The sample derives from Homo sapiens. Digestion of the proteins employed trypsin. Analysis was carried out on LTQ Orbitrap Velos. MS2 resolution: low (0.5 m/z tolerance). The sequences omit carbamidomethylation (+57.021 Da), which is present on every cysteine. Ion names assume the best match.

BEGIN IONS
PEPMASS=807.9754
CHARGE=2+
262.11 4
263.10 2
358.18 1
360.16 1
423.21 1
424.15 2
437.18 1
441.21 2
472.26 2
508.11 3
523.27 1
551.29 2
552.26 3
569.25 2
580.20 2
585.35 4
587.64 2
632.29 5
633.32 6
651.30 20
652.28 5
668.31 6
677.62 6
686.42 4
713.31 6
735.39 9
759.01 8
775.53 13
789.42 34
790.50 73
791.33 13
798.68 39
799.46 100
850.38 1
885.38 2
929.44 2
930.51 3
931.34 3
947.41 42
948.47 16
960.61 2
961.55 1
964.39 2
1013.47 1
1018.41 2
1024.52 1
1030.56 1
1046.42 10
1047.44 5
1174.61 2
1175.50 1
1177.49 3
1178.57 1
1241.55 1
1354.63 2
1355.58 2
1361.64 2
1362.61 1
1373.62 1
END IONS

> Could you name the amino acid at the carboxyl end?
K = lysine.

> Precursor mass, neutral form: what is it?
1613.936 Da; that is (m/z − 1.00728) times 2.

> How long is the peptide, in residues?
14 amino acid residues.

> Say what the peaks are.
y5 (585.35); y6 +K (713.31); y8 +PH (947.41); y9 +V (1046.42); y10 +K (1174.61); b5 (569.25); b6 +V (668.31); b9 +PHK (1030.56); b12^2 +LNN (686.42); y8-H2O (929.44); y8-NH3 (930.51); b4-NH3 (424.15); b5-NH3 (552.26); b6-NH3 (651.30); b8-NH3 (885.38); b12-NH3 (1354.63); b13^2 or y13-NH3^2 (735.39); precursor-H2O^2 (798.68); b6-NH3 M+1 (652.28); y8 M+1 (948.47); y9 M+1 (1047.44); y10 M+1 (1175.50)

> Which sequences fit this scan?
QLAQKVPHKLNNPK
Estimated confidence: 99%